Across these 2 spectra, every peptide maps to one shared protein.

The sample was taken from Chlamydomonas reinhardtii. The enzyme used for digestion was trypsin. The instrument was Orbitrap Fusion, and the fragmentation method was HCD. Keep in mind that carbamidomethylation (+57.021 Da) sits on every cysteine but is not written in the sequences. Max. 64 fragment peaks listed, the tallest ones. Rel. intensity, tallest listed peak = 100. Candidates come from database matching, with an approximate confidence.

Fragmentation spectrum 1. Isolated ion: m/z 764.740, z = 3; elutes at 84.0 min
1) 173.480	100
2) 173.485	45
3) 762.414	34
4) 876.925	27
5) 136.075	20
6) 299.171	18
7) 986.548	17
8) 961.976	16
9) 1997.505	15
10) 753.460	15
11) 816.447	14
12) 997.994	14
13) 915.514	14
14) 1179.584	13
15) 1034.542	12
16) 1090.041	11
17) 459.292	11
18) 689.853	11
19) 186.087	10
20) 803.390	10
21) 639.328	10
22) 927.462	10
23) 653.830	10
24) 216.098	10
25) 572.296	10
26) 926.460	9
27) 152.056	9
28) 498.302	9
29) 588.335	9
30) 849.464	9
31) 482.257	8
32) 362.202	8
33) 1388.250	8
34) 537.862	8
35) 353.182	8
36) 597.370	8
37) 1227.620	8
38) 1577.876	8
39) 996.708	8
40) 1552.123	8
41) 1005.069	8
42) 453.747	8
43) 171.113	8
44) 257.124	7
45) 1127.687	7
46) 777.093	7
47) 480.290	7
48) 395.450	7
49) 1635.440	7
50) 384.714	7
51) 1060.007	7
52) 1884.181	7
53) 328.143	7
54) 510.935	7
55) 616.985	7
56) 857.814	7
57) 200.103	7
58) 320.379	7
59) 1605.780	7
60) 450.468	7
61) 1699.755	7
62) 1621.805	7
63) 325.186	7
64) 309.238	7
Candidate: IM[+15.9949]IHQPLGGASGQAVDIEIQAK
How sure: high, 99%
Peak identities:
1) 173.480	100 = unknown
2) 173.485	45 = unknown
3) 762.414	34 = unknown
4) 876.925	27 = unknown
5) 136.075	20 = unknown
6) 299.171	18 = unknown
7) 986.548	17 = y9
8) 961.976	16 = unknown
9) 1997.505	15 = unknown
10) 753.460	15 = unknown
11) 816.447	14 = y7
12) 997.994	14 = unknown
13) 915.514	14 = y8
14) 1179.584	13 = unknown
15) 1034.542	12 = b10
16) 1090.041	11 = unknown
17) 459.292	11 = y4
18) 689.853	11 = unknown
19) 186.087	10 = unknown
20) 803.390	10 = unknown
21) 639.328	10 = b5
22) 927.462	10 = unknown
23) 653.830	10 = b13^2
24) 216.098	10 = unknown
25) 572.296	10 = unknown
26) 926.460	9 = unknown
27) 152.056	9 = unknown
28) 498.302	9 = unknown
29) 588.335	9 = y5
30) 849.464	9 = b7
31) 482.257	8 = b9^2
32) 362.202	8 = unknown
33) 1388.250	8 = unknown
34) 537.862	8 = unknown
35) 353.182	8 = unknown
36) 597.370	8 = unknown
37) 1227.620	8 = unknown
38) 1577.876	8 = unknown
39) 996.708	8 = unknown
40) 1552.123	8 = unknown
41) 1005.069	8 = unknown
42) 453.747	8 = b8^2
43) 171.113	8 = unknown
44) 257.124	7 = unknown
45) 1127.687	7 = unknown
46) 777.093	7 = unknown
47) 480.290	7 = unknown
48) 395.450	7 = unknown
49) 1635.440	7 = unknown
50) 384.714	7 = unknown
51) 1060.007	7 = unknown
52) 1884.181	7 = unknown
53) 328.143	7 = unknown
54) 510.935	7 = unknown
55) 616.985	7 = unknown
56) 857.814	7 = unknown
57) 200.103	7 = unknown
58) 320.379	7 = unknown
59) 1605.780	7 = unknown
60) 450.468	7 = unknown
61) 1699.755	7 = unknown
62) 1621.805	7 = unknown
63) 325.186	7 = unknown
64) 309.238	7 = unknown
Further peaks fit a co-eluting peptide: IGQAAVFSQYETEDGVVHTIK (3+), giving b2 = 171.113; b3 = 299.171; y4 = 498.302; y5 = 597.370; y7 = 753.460; y11 = 1227.620; y14 = 1605.780

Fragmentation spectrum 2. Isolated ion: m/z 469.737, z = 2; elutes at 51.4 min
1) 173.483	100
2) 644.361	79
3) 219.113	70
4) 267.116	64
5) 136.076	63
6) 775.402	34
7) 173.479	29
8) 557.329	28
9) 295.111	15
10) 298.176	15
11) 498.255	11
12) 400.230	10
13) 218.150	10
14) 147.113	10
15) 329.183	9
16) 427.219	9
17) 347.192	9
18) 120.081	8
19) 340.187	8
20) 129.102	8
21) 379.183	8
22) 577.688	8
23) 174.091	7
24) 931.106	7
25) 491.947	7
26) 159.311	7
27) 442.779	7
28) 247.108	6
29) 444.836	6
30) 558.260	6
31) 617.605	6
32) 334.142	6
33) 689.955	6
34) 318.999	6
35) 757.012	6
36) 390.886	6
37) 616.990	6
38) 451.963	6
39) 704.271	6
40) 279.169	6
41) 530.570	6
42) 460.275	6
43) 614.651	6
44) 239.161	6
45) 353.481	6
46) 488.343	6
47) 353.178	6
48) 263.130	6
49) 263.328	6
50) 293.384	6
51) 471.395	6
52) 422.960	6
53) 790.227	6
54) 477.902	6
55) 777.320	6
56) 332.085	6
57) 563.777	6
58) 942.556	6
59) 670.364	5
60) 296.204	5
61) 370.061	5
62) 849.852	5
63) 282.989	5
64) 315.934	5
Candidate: YMSPLEAK
How sure: high, 99%
Peak identities:
1) 173.483	100 = unknown
2) 644.361	79 = y6
3) 219.113	70 = unknown
4) 267.116	64 = a2
5) 136.076	63 = immonium Y
6) 775.402	34 = y7
7) 173.479	29 = unknown
8) 557.329	28 = y5
9) 295.111	15 = b2
10) 298.176	15 = int SPL
11) 498.255	11 = unknown
12) 400.230	10 = unknown
13) 218.150	10 = y2
14) 147.113	10 = y1
15) 329.183	9 = y3-H2O
16) 427.219	9 = int SPLE
17) 347.192	9 = y3
18) 120.081	8 = unknown
19) 340.187	8 = int PLE
20) 129.102	8 = y1-H2O
21) 379.183	8 = unknown
22) 577.688	8 = unknown
23) 174.091	7 = unknown
24) 931.106	7 = unknown
25) 491.947	7 = unknown
26) 159.311	7 = unknown
27) 442.779	7 = unknown
28) 247.108	6 = unknown
29) 444.836	6 = unknown
30) 558.260	6 = unknown
31) 617.605	6 = unknown
32) 334.142	6 = unknown
33) 689.955	6 = unknown
34) 318.999	6 = unknown
35) 757.012	6 = unknown
36) 390.886	6 = unknown
37) 616.990	6 = unknown
38) 451.963	6 = unknown
39) 704.271	6 = unknown
40) 279.169	6 = y5^2
41) 530.570	6 = unknown
42) 460.275	6 = y4
43) 614.651	6 = unknown
44) 239.161	6 = unknown
45) 353.481	6 = unknown
46) 488.343	6 = unknown
47) 353.178	6 = unknown
48) 263.130	6 = unknown
49) 263.328	6 = unknown
50) 293.384	6 = unknown
51) 471.395	6 = unknown
52) 422.960	6 = unknown
53) 790.227	6 = unknown
54) 477.902	6 = unknown
55) 777.320	6 = unknown
56) 332.085	6 = unknown
57) 563.777	6 = unknown
58) 942.556	6 = unknown
59) 670.364	5 = unknown
60) 296.204	5 = unknown
61) 370.061	5 = unknown
62) 849.852	5 = unknown
63) 282.989	5 = unknown
64) 315.934	5 = unknown

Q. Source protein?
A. ATP-dependent Clp protease proteolytic subunit (CHLRE_12g500950v5, A8IJ60).

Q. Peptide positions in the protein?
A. IMIHQPLGGASGQAVDIEIQAK (166-187), YMSPLEAK (220-227).

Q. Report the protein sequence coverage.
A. 30 out of 345 residues (9%).